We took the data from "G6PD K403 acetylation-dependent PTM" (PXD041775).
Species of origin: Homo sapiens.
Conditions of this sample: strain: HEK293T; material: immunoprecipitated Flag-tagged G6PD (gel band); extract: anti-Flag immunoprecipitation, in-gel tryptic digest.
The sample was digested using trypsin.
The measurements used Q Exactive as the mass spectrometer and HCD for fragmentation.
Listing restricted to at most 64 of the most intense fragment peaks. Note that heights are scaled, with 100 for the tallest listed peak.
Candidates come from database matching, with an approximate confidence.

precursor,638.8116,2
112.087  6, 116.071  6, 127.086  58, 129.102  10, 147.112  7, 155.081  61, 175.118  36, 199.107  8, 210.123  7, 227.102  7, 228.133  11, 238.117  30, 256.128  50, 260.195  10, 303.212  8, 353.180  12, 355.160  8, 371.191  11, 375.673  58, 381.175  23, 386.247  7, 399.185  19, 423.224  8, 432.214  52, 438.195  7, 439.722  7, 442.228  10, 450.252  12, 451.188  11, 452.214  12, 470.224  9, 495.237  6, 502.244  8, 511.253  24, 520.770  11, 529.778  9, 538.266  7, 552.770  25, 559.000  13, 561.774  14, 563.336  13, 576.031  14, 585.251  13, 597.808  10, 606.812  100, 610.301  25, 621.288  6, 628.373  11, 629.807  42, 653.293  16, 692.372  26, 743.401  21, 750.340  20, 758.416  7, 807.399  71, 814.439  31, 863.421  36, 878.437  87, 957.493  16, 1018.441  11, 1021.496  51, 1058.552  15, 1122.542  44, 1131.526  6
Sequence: GPTE(me)ADELM(ox)KR
Confidence in the match: 90%
Modified residues: methylation on E4 and oxidation on M9
Intensity explained: 73%
Bonds covered: 10 of 10
Protein: Glucose-6-phosphate 1-dehydrogenase (G6PD, P11413)
Residues whose order the peaks leave open: none
Matched peaks: 112.09 -> imm(R-NH3), 127.09 -> a2, 155.08 -> b2, 175.12 -> y1, 199.11 -> int(PT), 228.13 -> a3, 238.12 -> b3-H2O, 256.13 -> b3, 303.21 -> y2, 371.19 -> a4, 381.18 -> b4-H2O, 386.25 -> y3-CH4SO, 399.19 -> b4, 439.72 -> y7(2+), 442.23 -> a5, 450.25 -> y3, 452.21 -> b5-H2O, 470.22 -> b5, 502.24 -> y8-H2O(2+), 511.25 -> y8(2+), 529.78 -> y9-CH4SO(2+), 552.77 -> y9-H2O(2+), 561.77 -> y9(2+), 563.34 -> y4, 585.25 -> b6, 606.81 -> parent-CH4SO(2+), 610.30 -> y10(2+), 628.37 -> y5-CH4SO, 629.81 -> parent-H2O(2+), 692.37 -> y5, 743.40 -> y6-CH4SO, 807.40 -> y6, 814.44 -> y7-CH4SO, 878.44 -> y7, 957.49 -> y8-CH4SO, 1021.50 -> y8, 1122.54 -> y9